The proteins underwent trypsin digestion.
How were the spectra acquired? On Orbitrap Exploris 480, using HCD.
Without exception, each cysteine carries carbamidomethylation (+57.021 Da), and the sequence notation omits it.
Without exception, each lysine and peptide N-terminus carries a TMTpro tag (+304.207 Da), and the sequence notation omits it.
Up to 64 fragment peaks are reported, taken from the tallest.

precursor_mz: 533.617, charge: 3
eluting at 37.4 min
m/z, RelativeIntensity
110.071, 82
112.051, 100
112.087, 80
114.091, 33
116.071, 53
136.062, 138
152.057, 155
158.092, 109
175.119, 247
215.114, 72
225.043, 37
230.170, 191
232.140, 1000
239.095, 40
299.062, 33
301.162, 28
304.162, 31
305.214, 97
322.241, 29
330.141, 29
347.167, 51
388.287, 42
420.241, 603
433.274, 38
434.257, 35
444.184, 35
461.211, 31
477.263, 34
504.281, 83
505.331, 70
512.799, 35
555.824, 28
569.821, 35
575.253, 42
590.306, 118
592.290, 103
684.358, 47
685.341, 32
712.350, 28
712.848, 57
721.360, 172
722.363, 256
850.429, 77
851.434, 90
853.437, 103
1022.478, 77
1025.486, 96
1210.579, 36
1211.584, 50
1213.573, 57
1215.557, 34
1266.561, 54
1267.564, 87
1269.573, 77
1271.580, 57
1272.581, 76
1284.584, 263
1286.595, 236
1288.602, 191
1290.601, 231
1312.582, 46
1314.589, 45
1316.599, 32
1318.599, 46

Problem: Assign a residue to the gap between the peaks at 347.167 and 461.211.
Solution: For a gap of 114.044, the match is asparagine (N), with residue mass 114.043.

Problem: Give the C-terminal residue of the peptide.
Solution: R, that is, arginine.

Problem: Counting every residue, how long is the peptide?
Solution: A total of 9 residues.

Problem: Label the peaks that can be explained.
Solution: 175.12 [y1 +R]; 232.14 [y2 +G]; 347.17 [y3 +D]; 461.21 [y4 +N]; 575.25 [y5 +N]; 504.28 [y6²⁺ +K]; 590.31 [y8²⁺ +GD]; 420.24 [b1 +D]; 477.26 [b2 +G]; 592.29 [b3 +D]; 512.80 [b4²⁺ +K]; 569.82 [b5²⁺ +N]; 684.36 [b7²⁺ +ND]; 158.09 [y1-NH3]; 215.11 [y2-NH3]; 330.14 [y3-NH3]; 444.18 [y4-NH3]; 112.09 [immonium R-NH3]; 305.21 [cleaved tag]

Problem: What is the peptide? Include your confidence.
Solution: DGDKNNDGR
Chance of being right: 99%

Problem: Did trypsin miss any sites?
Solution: Cleavage was missed after K4, for a total of 1.

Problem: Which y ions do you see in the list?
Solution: y1, y2, y3, y4, y5, y6 and y8.